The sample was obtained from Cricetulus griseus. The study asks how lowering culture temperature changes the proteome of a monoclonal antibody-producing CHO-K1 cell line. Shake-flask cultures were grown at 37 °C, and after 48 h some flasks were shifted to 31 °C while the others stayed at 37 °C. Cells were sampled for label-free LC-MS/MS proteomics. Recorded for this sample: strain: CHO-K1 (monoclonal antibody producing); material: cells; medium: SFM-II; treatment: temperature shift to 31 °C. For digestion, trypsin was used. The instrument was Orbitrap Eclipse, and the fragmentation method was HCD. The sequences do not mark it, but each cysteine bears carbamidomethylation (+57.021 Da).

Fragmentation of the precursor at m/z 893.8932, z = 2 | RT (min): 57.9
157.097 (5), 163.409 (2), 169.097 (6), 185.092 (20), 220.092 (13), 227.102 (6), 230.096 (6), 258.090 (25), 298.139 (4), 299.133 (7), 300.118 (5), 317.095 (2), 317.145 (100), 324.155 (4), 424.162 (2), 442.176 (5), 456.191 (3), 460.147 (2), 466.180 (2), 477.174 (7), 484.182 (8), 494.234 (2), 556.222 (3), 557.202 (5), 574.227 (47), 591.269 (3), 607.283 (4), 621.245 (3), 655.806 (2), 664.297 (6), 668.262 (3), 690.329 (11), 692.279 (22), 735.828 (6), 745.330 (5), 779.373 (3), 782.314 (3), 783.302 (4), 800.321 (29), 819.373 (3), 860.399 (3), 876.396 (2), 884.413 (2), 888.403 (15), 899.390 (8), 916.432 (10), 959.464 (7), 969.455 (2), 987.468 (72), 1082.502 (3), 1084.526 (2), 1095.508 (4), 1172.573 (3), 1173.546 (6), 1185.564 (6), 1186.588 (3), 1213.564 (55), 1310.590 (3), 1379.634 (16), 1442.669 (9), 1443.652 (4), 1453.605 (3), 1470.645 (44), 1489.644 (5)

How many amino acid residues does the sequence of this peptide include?
Residues: 16.

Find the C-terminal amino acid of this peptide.
Asparagine (N)

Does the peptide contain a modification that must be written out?
No, nothing to report.

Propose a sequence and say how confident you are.
- APEPCHPVVPEPCPSN (0.99)

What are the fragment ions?
220.092: y2 | 317.145: y3 | 477.174: y4 | 574.227: y5 | 800.321: y7 | 899.390: y8 | 1095.508: y10 | 1489.644: y13 | 745.330: y13^2+ | 169.097: b2 | 298.139: b3 | 692.279: b6 | 888.403: b8 | 987.468: b9 | 494.234: b9^2+ | 1084.526: b10 | 1213.564: b11 | 607.283: b11^2+ | 655.806: b12^2+ | 1470.645: b13 | 735.828: b13^2+ | 299.133: y3-H2O | 300.118: y3-NH3 | 460.147: y4-NH3 | 556.222: y5-H2O | 557.202: y5-NH3 | 782.314: y7-H2O | 783.302: y7-NH3 | 969.455: b9-H2O | 1185.564: a11 | 157.097: int. PS-CO | 185.092: int. PS | 227.102: int. PE | 230.096: int. PC-CO | 258.090: int. PC | 324.155: int. PEP | 442.176: int. PCPS | 484.182: int. PEPC | 591.269: int. PCHPV | 621.245: int. PEPCH